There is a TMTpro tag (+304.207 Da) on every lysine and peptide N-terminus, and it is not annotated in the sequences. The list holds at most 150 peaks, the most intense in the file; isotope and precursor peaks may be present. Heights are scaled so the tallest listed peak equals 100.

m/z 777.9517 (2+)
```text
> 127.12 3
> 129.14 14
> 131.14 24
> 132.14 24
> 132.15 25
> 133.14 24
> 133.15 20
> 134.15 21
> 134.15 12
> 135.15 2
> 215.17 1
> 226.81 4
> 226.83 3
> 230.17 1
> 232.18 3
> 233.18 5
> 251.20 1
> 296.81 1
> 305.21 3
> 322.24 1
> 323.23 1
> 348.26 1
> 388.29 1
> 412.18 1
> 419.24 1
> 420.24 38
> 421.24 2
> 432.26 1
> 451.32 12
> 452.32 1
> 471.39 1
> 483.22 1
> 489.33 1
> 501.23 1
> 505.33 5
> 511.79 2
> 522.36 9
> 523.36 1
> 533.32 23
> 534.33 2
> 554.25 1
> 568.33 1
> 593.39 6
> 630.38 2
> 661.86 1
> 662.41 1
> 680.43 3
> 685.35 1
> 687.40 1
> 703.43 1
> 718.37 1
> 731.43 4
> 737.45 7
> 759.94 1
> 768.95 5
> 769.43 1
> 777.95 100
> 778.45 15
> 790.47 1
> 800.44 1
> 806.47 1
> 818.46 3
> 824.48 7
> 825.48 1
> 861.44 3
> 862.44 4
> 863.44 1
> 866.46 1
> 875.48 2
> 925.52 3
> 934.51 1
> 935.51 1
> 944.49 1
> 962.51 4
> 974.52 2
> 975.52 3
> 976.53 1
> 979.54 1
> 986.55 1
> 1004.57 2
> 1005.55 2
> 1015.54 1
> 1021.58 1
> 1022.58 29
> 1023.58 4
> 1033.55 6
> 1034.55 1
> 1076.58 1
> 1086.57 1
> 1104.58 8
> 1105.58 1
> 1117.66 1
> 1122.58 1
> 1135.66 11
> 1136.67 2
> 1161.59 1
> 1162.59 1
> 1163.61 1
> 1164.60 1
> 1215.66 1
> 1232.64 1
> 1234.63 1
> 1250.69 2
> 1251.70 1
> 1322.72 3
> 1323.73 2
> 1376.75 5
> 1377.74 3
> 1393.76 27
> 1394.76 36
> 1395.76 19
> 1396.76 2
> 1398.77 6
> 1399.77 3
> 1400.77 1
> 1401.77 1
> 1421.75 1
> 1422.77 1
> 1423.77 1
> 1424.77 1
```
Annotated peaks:
  127.12 reporter ion
  129.14 reporter ion
  131.14 reporter ion
  132.14 reporter ion
  132.15 reporter ion
  133.14 reporter ion
  133.15 reporter ion
  134.15 reporter ion
  134.15 reporter ion
  135.15 reporter ion
  305.21 intact tag
  420.24 b1
  421.24 b1 isotope
  451.32 y1
  452.32 y1 isotope
  501.23 int. PTSGSA
  505.33 a2
  511.79 y8^2
  522.36 y2
  523.36 y2 isotope
  533.32 b2
  534.33 b2 isotope
  568.33 y9^2
  593.39 y3
  630.38 b3
  662.41 y4-18
  680.43 y4
  703.43 a4
  731.43 b4
  737.45 y5
  768.95 p-18^2
  769.43 p-17^2
  777.95 p^2
  778.45 p^2 isotope
  790.47 a5
  800.44 b5-18
  806.47 y6-18
  818.46 b5
  824.48 y6
  825.48 y6 isotope
  875.48 b6
  925.52 y7
  934.51 a7
  935.51 a7 isotope
  944.49 b7-18
  962.51 b7
  1004.57 y8-18
  1005.55 y8-17
  1015.54 b8-18
  1022.58 y8
  1023.58 y8 isotope
  1033.55 b8
  1034.55 b8 isotope
  1076.58 a9
  1086.57 b9-18
  1104.58 b9
  1105.58 b9 isotope
  1117.66 y9-18
  1135.66 y9
  1136.67 y9 isotope
Best candidate: DLPTSGSAAK (confidence 99%)
PTMs: only the fixed ones
Formula: C55[13C]14H117N13[15N]4O22
Calculated monoisotopic mass: 1553.8910 Da
Mass error: -1.4 ppm
Explained intensity: 76%
Cleavages seen: 9 of 9

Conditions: For digestion, trypsin was used. Measurements were performed with Orbitrap Fusion Lumos as the instrument.